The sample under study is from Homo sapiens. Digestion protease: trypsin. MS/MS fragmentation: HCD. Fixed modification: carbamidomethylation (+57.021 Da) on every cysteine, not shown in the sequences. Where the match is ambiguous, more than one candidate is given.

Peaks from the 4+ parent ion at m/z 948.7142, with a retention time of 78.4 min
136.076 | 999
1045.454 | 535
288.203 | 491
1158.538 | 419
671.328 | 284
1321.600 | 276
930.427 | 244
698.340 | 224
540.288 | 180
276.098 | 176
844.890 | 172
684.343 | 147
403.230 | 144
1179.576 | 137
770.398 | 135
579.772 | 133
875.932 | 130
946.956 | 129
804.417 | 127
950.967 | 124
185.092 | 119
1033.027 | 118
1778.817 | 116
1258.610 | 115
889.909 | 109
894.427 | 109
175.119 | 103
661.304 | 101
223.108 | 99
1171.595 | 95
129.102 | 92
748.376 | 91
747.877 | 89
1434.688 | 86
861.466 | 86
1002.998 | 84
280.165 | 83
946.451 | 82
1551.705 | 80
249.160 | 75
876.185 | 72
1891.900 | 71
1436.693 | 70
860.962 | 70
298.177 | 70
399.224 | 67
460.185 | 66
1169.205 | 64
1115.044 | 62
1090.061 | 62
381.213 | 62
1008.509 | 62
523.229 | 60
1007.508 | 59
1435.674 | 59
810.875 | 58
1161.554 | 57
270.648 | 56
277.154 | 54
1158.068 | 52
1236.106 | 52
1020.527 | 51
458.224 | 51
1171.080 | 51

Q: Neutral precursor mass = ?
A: 3790.828 Da; that is (m/z − 1.00728) times 4.

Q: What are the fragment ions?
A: 136.076 = imm Y, 175.119 = y1, 185.092 = int. PS, 249.160 = int. LY-CO, 270.648 = y4²⁺, 276.098 = b2-H2O, 277.154 = int. LY, 280.165 = int. PSL-H2O, 288.203 = y2, 298.177 = int. PSL, 399.224 = int. PSLT, 403.230 = y3, 460.185 = b4-H2O, 523.229 = y8²⁺, 540.288 = y4, 579.772 = y9²⁺, 661.304 = y10²⁺, 671.328 = y5, 770.398 = y6, 810.875 = y13²⁺, 844.890 = b15²⁺, 889.909 = y15²⁺, 894.427 = b16²⁺, 930.427 = y7, 946.451 = y16²⁺, 946.956 = y16²⁺ iso1, 950.967 = b17²⁺, 1002.998 = y17²⁺, 1007.508 = b18²⁺, 1020.527 = b9, 1045.454 = y8, 1115.044 = b21²⁺, 1158.538 = y9, 1179.576 = b22²⁺, 1236.106 = b23²⁺, 1321.600 = y10, 1434.688 = y11, 1551.705 = b14, 1778.817 = y15, 1891.900 = y16

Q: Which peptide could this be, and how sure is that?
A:
- [Carbamyl]-SYPSLTTKVEESGEHVILGTGELYLDCVMHDLR: 0.99

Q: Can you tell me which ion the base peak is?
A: Peak at m/z 136.076, assigned imm Y: the immonium ion of tyrosine.

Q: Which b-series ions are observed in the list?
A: b9, b14, b15, b16, b17, b18, b21, b22 and b23.